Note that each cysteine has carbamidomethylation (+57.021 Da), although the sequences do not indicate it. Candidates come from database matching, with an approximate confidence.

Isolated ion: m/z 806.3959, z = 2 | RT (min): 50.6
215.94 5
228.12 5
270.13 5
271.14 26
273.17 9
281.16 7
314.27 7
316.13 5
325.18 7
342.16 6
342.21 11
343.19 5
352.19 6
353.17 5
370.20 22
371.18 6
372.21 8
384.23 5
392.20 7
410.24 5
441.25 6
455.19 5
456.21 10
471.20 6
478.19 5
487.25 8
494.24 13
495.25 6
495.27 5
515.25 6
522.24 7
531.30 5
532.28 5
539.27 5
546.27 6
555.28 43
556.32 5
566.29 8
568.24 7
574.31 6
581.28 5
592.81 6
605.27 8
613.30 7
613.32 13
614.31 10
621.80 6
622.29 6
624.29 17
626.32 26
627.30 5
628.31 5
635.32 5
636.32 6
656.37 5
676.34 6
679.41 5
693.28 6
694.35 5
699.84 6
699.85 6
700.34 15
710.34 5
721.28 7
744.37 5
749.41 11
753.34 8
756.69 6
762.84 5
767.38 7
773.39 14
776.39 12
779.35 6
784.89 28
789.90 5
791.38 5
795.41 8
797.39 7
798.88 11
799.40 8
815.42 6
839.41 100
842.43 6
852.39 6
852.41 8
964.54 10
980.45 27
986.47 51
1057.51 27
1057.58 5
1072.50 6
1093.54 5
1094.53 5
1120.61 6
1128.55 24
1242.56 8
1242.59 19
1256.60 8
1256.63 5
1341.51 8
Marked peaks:
m/z 613.32: y5
m/z 839.41: y7 +PE
m/z 986.47: y8 +F
m/z 1057.51: y9 +A
m/z 1128.55: y10 +A
m/z 1242.59: y11 +N
m/z 621.80: y11++
m/z 699.85: y13++ +GV
m/z 271.14: b3 +[Carbamyl]-GLG
m/z 370.20: b4 +V
m/z 555.28: b6 +NA
m/z 626.32: b7 +A
m/z 773.39: b8 +F
m/z 392.20: y3-NH3
m/z 539.27: y4-NH3
m/z 352.19: b4-H2O
m/z 710.34: b14-H2O++
m/z 342.21: a4
m/z 797.39: p-H2O++
m/z 471.20: int EGFH
m/z 568.24: int PEGFH
Proposed peptide: [Carbamyl]-GLGVNAAFPEGFHPR
Confidence: highly likely
Close rivals: none in contention
Molecular formula: C73H106N22O20
Calculated monoisotopic mass: 1610.7954 Da
Mass error: -11.2 ppm
Intensity explained: 43%
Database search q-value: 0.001
Order taken from the database: G1-L2, P9-E10, G11-R15

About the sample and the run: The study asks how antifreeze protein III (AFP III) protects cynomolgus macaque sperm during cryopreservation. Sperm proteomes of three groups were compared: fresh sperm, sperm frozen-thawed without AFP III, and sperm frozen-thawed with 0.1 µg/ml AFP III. The sample: organism: Macaca fascicularis; material: sperm. Proteins were proteolysed with trypsin. Tandem mass spectra were obtained on timsTOF Pro.